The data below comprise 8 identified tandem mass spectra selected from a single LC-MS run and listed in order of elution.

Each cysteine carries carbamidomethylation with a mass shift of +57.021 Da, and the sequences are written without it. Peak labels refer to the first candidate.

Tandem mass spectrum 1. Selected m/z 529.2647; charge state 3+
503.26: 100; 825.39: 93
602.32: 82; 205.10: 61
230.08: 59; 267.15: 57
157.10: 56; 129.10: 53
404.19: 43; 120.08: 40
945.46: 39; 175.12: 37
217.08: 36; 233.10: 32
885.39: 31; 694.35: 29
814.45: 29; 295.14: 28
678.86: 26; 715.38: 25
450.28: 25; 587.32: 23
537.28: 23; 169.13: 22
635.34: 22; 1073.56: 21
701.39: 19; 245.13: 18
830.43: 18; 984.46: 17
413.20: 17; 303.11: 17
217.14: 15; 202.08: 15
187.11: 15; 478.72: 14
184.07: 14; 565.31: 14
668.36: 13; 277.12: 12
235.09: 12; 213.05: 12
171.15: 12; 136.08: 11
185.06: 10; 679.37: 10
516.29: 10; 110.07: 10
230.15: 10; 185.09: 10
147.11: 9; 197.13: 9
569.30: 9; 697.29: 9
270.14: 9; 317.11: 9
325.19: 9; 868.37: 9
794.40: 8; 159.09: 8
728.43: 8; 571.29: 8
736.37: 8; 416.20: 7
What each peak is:
* 175.12 = y1
* 202.08 = a2
* 213.05 = b2-NH3
* 230.08 = b2
* 317.11 = b3
* 404.19 = y3
* 503.26 = y4
* 537.28 = y9^2+
* 602.32 = y5
* 635.34 = y11^2+
* 668.36 = int. PVKDEV
* 678.86 = y12^2+
* 701.39 = y6
* 736.37 = y13^2+
* 830.43 = y7
* 868.37 = b8-NH3
* 885.39 = b8
* 945.46 = y8
* 984.46 = b9
* 1073.56 = y9
Assignment: NDSPVKDEVVVNDR (high, 99%)

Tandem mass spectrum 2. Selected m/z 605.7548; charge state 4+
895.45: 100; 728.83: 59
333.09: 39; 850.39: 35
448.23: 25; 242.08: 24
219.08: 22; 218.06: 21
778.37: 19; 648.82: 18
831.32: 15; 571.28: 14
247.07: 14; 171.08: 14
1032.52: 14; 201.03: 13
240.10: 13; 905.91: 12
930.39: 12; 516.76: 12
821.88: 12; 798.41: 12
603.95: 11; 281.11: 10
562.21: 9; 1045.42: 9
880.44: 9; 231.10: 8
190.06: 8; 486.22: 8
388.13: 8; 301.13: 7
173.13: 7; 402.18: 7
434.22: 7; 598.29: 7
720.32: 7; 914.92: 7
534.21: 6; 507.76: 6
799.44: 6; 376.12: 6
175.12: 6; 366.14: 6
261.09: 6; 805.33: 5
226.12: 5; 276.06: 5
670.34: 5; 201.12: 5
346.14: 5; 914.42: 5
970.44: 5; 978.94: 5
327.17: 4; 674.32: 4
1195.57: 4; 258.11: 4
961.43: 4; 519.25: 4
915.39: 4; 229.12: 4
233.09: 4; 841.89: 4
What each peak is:
* 175.12 = y1
* 190.06 = a2
* 218.06 = b2
* 219.08 = int. DM-CO
* 226.12 = int. PGA
* 233.09 = int. ME-CO
* 240.10 = int. EQ-H2O
* 247.07 = int. DM
* 258.11 = int. EQ
* 261.09 = int. ME
* 276.06 = int. CD
* 301.13 = int. YH
* 327.17 = y5-NH3^2+
* 333.09 = b3
* 376.12 = int. DME
* 402.18 = int. TYH
* 434.22 = y3
* 448.23 = y8^2+
* 486.22 = y12^3+
* 516.76 = y9^2+
* 519.25 = y13^3+
* 562.21 = int. CTYH
* 571.28 = y4
* 598.29 = y10^2+
* 648.82 = y11^2+
* 670.34 = y5
* 720.32 = y12-NH3^2+
* 728.83 = y12^2+
* 778.37 = y13^2+
* 798.41 = y7
* 821.88 = y14^2+
* 841.89 = y15-NH3^2+
* 850.39 = y15^2+
* 895.45 = y8
* 905.91 = y16-NH3^2+
* 914.42 = y16^2+
* 914.92 = y16^2+ isotope
* 970.44 = y17-NH3^2+
* 978.94 = y17^2+
* 1032.52 = y9
* 1195.57 = y10
Assignment: GCDMEQGSVCTYHPGAVHCVR (high, 99%)

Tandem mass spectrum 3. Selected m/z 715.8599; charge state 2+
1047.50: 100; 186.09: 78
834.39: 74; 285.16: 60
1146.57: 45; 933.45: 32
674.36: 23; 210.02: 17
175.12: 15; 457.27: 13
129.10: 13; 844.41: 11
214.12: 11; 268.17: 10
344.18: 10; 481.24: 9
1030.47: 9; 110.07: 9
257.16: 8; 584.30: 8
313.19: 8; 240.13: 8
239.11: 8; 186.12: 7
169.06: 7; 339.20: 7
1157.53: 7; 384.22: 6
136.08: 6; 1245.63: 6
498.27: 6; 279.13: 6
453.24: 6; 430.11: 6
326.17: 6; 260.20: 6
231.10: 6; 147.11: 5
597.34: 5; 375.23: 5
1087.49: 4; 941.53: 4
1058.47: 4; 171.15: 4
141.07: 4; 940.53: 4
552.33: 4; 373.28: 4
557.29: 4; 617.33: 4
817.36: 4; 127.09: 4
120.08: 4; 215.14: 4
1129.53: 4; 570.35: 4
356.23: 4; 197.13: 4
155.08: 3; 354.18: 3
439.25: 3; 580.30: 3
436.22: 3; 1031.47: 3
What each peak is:
* 169.06 = b2-NH3
* 175.12 = y1
* 186.09 = b2
* 186.12 = int. NV-CO
* 214.12 = int. NV
* 257.16 = a3
* 285.16 = b3
* 313.19 = int. NVV
* 356.23 = a4
* 375.23 = y3
* 384.22 = b4
* 481.24 = b5-NH3
* 498.27 = b5
* 580.30 = b6-NH3
* 597.34 = b6
* 617.33 = y5
* 674.36 = y6
* 817.36 = y7-NH3
* 834.39 = y7
* 933.45 = y8
* 1030.47 = y9-NH3
* 1047.50 = y9
* 1129.53 = y10-NH3
* 1146.57 = y10
* 1245.63 = y11
Assignment: ANVVNVCGNQSIR (high, 99%)

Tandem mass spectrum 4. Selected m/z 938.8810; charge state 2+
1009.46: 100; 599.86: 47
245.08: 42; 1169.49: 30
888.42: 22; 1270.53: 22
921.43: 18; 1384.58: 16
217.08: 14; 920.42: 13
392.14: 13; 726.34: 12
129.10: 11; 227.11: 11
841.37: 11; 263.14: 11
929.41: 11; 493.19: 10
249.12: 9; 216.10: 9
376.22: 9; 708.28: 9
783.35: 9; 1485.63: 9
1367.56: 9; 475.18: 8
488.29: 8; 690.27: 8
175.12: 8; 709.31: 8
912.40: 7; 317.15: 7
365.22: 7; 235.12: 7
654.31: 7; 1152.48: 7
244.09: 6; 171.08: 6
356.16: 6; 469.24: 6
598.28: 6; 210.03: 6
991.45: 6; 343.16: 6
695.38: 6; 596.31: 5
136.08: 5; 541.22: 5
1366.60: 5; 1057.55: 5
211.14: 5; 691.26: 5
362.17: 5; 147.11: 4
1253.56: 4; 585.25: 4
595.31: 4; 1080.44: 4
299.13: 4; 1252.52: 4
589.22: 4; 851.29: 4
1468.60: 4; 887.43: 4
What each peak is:
* 216.10 = int. TN
* 217.08 = a2
* 227.11 = y2
* 244.09 = int. DQ
* 245.08 = b2
* 249.12 = int. FT
* 299.13 = int. TNT-H2O
* 317.15 = int. TNT
* 356.16 = y3
* 392.14 = b3
* 469.24 = y4
* 475.18 = b4-H2O
* 493.19 = b4
* 541.22 = int. PADQE
* 585.25 = y10^2+
* 589.22 = b5-H2O
* 598.28 = y5
* 654.31 = int. PADQEI
* 690.27 = b6-H2O
* 691.26 = b6-NH3
* 708.28 = b6
* 709.31 = y6-NH3
* 726.34 = y6
* 841.37 = y7
* 851.29 = b7-NH3
* 912.40 = y8
* 991.45 = y9-H2O
* 1009.46 = y9
* 1152.48 = y10-NH3
* 1169.49 = y10
* 1252.52 = y11-H2O
* 1270.53 = y11
* 1367.56 = y12-NH3
* 1384.58 = y12
* 1468.60 = y13-NH3
* 1485.63 = y13
Assignment: DEFTNTCPADQEIEHA (high, 99%)

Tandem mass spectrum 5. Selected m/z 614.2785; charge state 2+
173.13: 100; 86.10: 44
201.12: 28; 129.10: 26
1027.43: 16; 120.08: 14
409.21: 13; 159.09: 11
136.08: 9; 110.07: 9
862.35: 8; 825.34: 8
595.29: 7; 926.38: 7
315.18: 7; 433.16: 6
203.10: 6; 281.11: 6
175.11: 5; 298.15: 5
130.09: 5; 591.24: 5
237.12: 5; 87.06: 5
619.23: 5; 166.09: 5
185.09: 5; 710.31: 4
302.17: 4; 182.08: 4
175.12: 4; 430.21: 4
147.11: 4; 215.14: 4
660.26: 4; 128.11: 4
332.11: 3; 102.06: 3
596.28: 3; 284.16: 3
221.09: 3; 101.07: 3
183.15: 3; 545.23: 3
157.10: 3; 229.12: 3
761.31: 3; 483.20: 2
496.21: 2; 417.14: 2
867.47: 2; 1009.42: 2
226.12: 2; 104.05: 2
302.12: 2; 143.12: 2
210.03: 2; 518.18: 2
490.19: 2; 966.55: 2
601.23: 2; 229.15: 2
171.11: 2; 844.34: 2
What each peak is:
* 86.10 = imm. L/I
* 120.08 = imm. F
* 159.09 = imm. W
* 166.09 = y1
* 173.13 = a2
* 175.11 = int. TT-CO
* 185.09 = int. TT-H2O
* 201.12 = b2
* 203.10 = int. TT
* 215.14 = int. IT
* 281.11 = y2
* 284.16 = b3-H2O
* 302.12 = int. DW
* 302.17 = b3
* 315.18 = int. WK
* 332.11 = int. TDD
* 409.21 = y3
* 417.14 = int. DDW
* 430.21 = int. DWK
* 433.16 = int. TTDD
* 518.18 = int. TDDW
* 545.23 = int. DDWK
* 595.29 = y4
* 710.31 = y5
* 825.34 = y6
* 926.38 = y7
* 1009.42 = y8-H2O
* 1027.43 = y8
Assignment: SITTDDWKDF (high, 99%)

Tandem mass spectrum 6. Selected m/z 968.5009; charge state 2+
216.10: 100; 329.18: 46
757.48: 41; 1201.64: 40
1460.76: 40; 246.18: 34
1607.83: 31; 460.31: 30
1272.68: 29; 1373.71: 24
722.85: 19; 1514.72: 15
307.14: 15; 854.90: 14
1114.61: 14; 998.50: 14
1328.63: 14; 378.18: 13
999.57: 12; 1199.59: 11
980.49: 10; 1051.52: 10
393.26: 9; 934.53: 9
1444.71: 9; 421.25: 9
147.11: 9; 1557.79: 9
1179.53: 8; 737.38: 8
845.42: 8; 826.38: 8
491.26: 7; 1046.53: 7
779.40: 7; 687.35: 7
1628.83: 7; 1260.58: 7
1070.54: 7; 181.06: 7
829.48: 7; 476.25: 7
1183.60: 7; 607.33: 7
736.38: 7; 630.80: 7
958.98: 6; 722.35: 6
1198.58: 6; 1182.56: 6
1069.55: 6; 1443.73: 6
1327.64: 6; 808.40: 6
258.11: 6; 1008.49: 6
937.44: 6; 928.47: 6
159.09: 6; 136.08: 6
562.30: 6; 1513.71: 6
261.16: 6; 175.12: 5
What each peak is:
* 216.10 = b2
* 246.18 = y2
* 261.16 = int. IF
* 329.18 = b3
* 460.31 = y4
* 476.25 = b4
* 757.48 = y7
* 1114.61 = y10
* 1179.53 = b11
* 1201.64 = y11
* 1272.68 = y12
* 1373.71 = y13
* 1443.73 = y14-NH3
* 1460.76 = y14
* 1607.83 = y15
Assignment: SQIFSTASDNQPTVTIKV (high, 99%)

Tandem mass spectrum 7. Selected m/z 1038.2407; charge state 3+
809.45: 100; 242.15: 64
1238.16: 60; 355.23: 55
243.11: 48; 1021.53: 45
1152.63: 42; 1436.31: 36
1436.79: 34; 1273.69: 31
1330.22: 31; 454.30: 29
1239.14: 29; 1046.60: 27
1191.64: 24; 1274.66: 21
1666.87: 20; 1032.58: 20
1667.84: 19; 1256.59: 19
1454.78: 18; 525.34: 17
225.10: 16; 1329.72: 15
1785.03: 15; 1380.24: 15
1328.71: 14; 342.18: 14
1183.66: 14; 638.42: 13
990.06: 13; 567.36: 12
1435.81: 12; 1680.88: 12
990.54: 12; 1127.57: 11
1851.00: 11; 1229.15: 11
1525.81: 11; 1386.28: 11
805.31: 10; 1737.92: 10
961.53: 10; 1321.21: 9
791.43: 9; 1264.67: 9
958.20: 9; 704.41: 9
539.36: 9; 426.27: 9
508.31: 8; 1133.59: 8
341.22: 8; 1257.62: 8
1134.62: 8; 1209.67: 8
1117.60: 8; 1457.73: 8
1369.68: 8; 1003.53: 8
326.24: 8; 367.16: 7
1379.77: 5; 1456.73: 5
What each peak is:
* 225.10 = y2-H2O
* 242.15 = b2
* 243.11 = y2
* 326.24 = int. LVL
* 341.22 = int. QLV
* 342.18 = y3
* 355.23 = b3
* 367.16 = int. PDPG
* 454.30 = b4
* 638.42 = b6
* 791.43 = y8-H2O
* 809.45 = y8
* 961.53 = b18^2+
* 990.06 = b19^2+
* 1003.53 = y10-H2O
* 1021.53 = y10
* 1032.58 = precursor-NH3^3+
* 1046.60 = b20^2+
* 1134.62 = y11
* 1152.63 = b22^2+
* 1191.64 = y12
* 1229.15 = y24-H2O^2+
* 1238.16 = y24^2+
* 1264.67 = b25-NH3^2+
* 1273.69 = y25^2+
* 1321.21 = b26-NH3^2+
* 1328.71 = y13
* 1329.72 = b26^2+
* 1330.22 = y26^2+
* 1379.77 = y27^2+
* 1386.28 = b27^2+
* 1435.81 = b28^2+
* 1436.31 = y28^2+
* 1457.73 = y14
* 1785.03 = b17
Assignment: LQLVLAPLHSLASQALEHGLPDPGSLLVHS (fairly high, 90%)

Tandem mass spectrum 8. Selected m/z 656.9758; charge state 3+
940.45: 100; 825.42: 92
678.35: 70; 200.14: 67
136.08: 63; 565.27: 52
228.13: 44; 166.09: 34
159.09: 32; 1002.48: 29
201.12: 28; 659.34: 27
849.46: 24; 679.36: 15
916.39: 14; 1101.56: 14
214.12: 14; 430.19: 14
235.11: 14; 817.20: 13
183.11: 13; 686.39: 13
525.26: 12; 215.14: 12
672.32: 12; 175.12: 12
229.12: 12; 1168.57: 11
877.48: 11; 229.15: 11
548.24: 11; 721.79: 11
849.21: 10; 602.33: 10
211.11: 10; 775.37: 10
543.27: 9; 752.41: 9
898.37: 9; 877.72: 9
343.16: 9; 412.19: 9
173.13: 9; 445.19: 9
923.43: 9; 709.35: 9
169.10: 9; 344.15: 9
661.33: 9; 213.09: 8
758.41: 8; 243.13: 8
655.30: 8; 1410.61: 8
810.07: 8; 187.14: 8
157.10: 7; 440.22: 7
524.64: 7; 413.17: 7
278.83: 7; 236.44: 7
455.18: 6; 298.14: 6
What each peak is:
* 166.09 = y1
* 173.13 = int. SL-CO
* 183.11 = int. SL-H2O
* 200.14 = a2
* 201.12 = int. SL
* 211.11 = b2-NH3
* 215.14 = int. LE-CO
* 228.13 = b2
* 229.12 = int. LD
* 243.13 = int. LE
* 343.16 = b3
* 344.15 = int. DLD
* 412.19 = b4-H2O
* 413.17 = b4-NH3
* 430.19 = b4
* 445.19 = int. DSLE
* 525.26 = b5-H2O
* 543.27 = b5
* 548.24 = y4-NH3
* 565.27 = y4
* 655.30 = b6-NH3
* 661.33 = y5-NH3
* 672.32 = b6
* 678.35 = y5
* 825.42 = y6
* 898.37 = b8-H2O
* 916.39 = b8
* 923.43 = y7-NH3
* 940.45 = y7
* 1168.57 = y9
Assignment: NLDSLEEDLDFLRDQF (high, 99%)

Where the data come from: Species of origin: Homo sapiens. Sample conditions: material: lung tissue; clinical group: lung adenocarcinoma tumor; method: nanoLC-MS/MS, Q Exactive Plus, data-dependent, label-free. Fragmentation = HCD.